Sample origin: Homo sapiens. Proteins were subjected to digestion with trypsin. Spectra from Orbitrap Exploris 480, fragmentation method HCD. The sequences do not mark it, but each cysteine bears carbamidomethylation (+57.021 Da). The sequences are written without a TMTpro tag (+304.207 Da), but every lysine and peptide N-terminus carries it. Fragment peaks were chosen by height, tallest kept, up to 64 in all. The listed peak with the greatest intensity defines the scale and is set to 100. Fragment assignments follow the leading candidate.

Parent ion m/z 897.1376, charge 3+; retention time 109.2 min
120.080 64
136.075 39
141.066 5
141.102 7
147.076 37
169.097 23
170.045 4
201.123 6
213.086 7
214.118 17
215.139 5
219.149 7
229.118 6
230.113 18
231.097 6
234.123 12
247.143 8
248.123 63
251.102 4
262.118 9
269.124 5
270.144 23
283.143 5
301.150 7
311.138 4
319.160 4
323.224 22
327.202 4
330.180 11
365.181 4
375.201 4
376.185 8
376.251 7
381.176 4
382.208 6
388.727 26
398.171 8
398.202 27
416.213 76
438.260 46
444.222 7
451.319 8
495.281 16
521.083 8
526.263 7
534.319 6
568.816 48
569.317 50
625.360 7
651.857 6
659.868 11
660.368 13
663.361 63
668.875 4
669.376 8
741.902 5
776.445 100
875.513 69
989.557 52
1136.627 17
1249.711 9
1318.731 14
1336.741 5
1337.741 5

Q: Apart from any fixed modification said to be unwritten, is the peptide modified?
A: No modifications to list.

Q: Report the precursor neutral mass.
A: The m/z less the proton mass (1.00728), all multiplied by 3, is 2688.391 Da.

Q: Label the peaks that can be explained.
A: 147.076 -> y1 +Q, 248.123 -> y2 +T, 319.160 -> y3 +A, 416.213 -> y4 +P, 376.251 -> b1 +A, 534.319 -> b3 +GT, 663.361 -> b4 +E, 776.445 -> b5 +L, 875.513 -> b6 +V, 989.557 -> b7 +N, 1136.627 -> b8 +F, 1249.711 -> b9 +L, 1336.741 -> b10 +S, 230.113 -> y2-H2O, 231.097 -> y2-NH3, 301.150 -> y3-H2O, 398.202 -> y4-H2O, 526.263 -> y5-H2O, 1318.731 -> b10-H2O, 141.102 -> int(PA-CO), 169.097 -> int(PA), 201.123 -> int(LS), 214.118 -> int(VN), 219.149 -> int(FV-CO), 229.118 -> int(VE), 234.123 -> int(NF-CO), 247.143 -> int(FV), 251.102 -> int(SY), 262.118 -> int(NF), 270.144 -> int(PAT), 283.143 -> int(YF-CO), 311.138 -> int(YF), 327.202 -> int(LVN), 375.201 -> int(NFL), 376.185 -> int(FVE), 398.171 -> int(SYF), 120.080 -> Imm-F, 136.075 -> Imm-Y, 1337.741 -> b10 iso1

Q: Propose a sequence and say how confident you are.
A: AGTELVNFLSYFVELGTQPATQ
ID confidence: almost certain

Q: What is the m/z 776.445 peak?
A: The peak at m/z 776.445 is b5: the first 5 residues (AGTEL), charge 1+.

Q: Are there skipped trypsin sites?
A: No site was missed.